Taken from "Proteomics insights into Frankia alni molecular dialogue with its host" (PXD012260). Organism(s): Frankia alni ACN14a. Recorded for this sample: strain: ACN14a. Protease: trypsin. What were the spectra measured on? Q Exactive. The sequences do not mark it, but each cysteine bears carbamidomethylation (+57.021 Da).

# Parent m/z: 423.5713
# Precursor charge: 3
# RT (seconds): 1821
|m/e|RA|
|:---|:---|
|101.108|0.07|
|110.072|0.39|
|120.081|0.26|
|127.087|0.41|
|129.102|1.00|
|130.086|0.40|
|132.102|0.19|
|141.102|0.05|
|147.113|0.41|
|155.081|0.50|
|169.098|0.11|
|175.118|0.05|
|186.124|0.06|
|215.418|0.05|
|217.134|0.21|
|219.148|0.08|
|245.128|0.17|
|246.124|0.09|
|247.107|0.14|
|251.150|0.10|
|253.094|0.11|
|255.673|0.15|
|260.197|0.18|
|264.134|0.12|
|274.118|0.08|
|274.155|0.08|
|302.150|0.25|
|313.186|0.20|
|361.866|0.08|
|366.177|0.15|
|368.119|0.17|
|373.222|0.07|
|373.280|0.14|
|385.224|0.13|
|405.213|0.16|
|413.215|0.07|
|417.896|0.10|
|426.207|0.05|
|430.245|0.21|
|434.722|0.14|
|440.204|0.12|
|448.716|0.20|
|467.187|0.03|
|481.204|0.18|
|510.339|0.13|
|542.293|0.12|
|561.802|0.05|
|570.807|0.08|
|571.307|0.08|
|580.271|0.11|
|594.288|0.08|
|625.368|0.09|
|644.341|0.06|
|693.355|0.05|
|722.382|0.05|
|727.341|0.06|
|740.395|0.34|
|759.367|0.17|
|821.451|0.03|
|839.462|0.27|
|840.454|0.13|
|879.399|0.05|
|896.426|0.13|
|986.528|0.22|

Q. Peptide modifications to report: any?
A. Nope.

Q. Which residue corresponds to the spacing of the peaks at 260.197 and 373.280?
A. The interval measures 113.083 and matches leucine or isoleucine (L/I), residue mass 113.084.

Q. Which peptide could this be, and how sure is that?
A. KGPFVDDHLLK (almost certain)

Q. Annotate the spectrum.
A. 129.102 y1-H2O, 155.081 int. GP, 127.087 int. GP-CO, 147.113 y1, 130.086 y1-NH3, 110.072 imm(H), 740.395 y6, 839.462 y7, 120.081 imm(F), 302.150 int. GPF, 986.528 y8, 217.134 int. PF-CO, 430.245 b4, 448.716 b8(2+), 313.186 y5(2+), 481.204 int. DDHL, 260.197 y2, 759.367 b7, 245.128 int. PF, 368.119 int. DDH, 255.673 y4(2+), 366.177 int. DHL, 373.280 y3, 510.339 y4, 896.426 b8, 440.204 b8-NH3(2+), 542.293 y9(2+), 253.094 int. DH, 169.098 b2-NH3, 417.896 p-NH3(3+), 251.150 int. HL, 625.368 y5, 361.866 y9(3+), 571.307 y10(2+) M+1, 570.807 y10(2+), 413.215 b4-NH3, 101.108 a1, 644.341 b6, 186.124 b2, 722.382 y6-H2O, 879.399 b8-NH3, 561.802 b10(2+), 467.187 int. VDDH, 821.451 y7-H2O